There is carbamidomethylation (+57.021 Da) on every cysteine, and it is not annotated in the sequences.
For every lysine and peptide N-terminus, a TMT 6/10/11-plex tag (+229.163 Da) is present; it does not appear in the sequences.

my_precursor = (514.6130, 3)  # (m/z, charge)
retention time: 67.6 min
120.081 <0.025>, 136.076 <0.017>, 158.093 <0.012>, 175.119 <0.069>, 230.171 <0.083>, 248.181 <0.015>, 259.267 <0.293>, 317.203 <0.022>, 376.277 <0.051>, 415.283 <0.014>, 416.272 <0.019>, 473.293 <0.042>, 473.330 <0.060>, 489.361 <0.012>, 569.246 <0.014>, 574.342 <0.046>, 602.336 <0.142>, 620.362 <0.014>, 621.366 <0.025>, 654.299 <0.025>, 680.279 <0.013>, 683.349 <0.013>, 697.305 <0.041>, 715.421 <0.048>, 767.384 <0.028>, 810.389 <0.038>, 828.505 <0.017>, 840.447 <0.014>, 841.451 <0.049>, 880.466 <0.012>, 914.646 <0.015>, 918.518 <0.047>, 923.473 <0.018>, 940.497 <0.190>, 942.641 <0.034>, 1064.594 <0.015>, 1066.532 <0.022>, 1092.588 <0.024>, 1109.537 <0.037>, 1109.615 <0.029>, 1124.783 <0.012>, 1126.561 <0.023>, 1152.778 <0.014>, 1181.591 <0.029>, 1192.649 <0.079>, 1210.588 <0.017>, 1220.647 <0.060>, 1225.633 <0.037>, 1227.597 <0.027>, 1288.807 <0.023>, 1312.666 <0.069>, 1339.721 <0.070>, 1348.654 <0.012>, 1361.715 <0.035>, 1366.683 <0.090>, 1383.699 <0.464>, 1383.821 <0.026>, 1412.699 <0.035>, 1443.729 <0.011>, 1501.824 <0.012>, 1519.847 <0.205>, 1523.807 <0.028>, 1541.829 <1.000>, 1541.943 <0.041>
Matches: unknown
Observed mass: 1540.817 Da

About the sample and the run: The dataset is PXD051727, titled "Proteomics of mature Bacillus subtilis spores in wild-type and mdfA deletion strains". Taxonomy: Bacillus subtilis PY79. Proteolytic enzyme: trypsin. Data acquired on Orbitrap Fusion.